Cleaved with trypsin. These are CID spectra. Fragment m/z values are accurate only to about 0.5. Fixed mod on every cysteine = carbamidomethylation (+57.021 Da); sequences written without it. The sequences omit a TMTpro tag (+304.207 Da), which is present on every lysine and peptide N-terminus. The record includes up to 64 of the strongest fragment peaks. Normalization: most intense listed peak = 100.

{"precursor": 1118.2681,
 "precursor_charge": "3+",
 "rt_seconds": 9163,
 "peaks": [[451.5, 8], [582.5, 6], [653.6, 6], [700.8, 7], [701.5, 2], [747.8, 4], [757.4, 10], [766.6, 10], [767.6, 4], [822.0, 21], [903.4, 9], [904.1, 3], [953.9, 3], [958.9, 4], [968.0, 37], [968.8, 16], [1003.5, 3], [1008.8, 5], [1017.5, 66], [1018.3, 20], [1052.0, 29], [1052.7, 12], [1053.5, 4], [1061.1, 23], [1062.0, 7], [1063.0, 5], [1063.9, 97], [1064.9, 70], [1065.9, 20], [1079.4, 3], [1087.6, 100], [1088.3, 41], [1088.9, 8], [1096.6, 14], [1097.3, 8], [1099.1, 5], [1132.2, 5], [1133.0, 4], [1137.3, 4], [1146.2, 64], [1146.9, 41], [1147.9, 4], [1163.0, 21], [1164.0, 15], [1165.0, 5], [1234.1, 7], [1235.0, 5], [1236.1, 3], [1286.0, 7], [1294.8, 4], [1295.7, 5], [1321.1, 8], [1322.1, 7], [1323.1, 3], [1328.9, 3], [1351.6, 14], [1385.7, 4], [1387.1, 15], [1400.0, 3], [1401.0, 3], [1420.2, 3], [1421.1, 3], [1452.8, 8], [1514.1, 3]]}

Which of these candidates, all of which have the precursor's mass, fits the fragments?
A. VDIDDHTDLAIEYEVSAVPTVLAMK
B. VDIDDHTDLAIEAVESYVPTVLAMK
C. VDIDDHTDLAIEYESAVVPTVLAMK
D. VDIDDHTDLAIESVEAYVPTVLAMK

Pick A, VDIDDHTDLAIEYEVSAVPTVLAMK. Matched b and y ions by option: 14 for A, 10 for B, 12 for C and 10 for D.

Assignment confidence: 0.99
Interpreted peaks: y1 = 451.5; y2 = 582.5; y3 = 653.6; y4 = 766.6; y7 = 1063.9; y8 = 1163.0; y9 = 1234.1; y10 = 1321.1; y11 = 1420.2; b4 = 747.8; b9 = 1328.9; b10 = 1400.0; b13 2+ = 903.4; y4 M+1 = 767.6; y7 M+1 = 1064.9; y8 M+1 = 1164.0; y9 M+1 = 1235.0; y10 M+1 = 1322.1; b10 M+1 = 1401.0